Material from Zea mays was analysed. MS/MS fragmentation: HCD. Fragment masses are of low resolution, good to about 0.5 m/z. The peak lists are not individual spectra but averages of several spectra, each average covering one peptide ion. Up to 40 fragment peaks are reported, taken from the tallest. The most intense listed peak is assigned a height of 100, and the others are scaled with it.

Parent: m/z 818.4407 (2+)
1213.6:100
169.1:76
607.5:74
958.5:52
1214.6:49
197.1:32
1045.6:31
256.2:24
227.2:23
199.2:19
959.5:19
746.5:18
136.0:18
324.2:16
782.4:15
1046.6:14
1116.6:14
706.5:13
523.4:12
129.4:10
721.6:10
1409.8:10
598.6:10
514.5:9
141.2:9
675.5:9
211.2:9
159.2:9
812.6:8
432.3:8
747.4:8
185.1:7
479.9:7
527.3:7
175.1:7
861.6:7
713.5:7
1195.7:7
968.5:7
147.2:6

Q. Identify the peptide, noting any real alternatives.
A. LLPVPASPDAGADWVK
Conf.: near certain, 99%
Runners-up: none

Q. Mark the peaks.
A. y12+ 1213.6; y12++ 607.5; y9+ 958.5; y12+ isotope 1214.6; y10+ 1045.6; b2+ 227.2; a2+ 199.2; y9+ isotope 959.5; y7+ 746.5; b3+ 324.2; y10+ isotope 1046.6; y11+ 1116.6; y10++ 523.4; y14+ 1409.8; y12-H2O++ 598.6; y10-H2O++ 514.5; y6+ 675.5; W immonium 159.2; y3+ 432.3; y7+ isotope 747.4; y9++ 479.9; y8+ 861.6; y12-H2O+ 1195.7; y1+ 147.2

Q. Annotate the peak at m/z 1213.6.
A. The ion y12+ gives the peak at m/z 1213.6; it corresponds to the last 12 residues (PASPDAGADWVK), charge 1+.

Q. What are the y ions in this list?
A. y1, y3, y6, y7, y8, y9, y10, y11, y12 and y14.